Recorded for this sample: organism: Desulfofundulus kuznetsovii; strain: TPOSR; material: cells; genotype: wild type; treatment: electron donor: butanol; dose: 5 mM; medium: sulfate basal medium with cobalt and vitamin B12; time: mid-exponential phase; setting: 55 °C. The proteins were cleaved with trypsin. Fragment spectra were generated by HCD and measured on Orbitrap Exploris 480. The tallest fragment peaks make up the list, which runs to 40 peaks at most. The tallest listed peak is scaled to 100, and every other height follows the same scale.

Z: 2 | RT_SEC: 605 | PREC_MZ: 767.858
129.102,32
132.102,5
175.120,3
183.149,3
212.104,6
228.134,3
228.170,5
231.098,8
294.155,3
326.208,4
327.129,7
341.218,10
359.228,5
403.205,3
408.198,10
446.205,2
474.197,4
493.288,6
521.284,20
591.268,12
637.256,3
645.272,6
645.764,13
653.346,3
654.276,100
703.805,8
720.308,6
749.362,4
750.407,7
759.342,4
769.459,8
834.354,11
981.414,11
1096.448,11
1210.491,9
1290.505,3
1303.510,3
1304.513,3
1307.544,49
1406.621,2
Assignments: {"654.276": "y11^2+", "1307.544": "y11", "645.764": "y11-NH3^2+", "591.268": "y5", "1096.448": "y9", "981.414": "y8", "834.354": "y7", "1210.491": "y10", "703.805": "y12^2+", "327.129": "int(PND)", "720.308": "y6", "212.104": "int(PN)", "645.272": "y11-H2O^2+", "228.170": "b2", "759.342": "precursor-NH3^2+", "474.197": "int(PNDF)", "1290.505": "y11-NH3", "403.205": "y3", "175.120": "y1", "1406.621": "y12"}
Assignment: KVPNDFNEGMNNR
Reliability: 0.99
Modifications: none; Elemental formula: C63H99N21O22S; Calculated monoisotopic mass: 1533.6994 Da; Cleavages seen: 10 of 12; Source protein: 4Fe-4S dicluster domain-containing protein (GFC01_12465, A0A6N7ISM0); Location: 257-269; Neutral mass: 1533.701 Da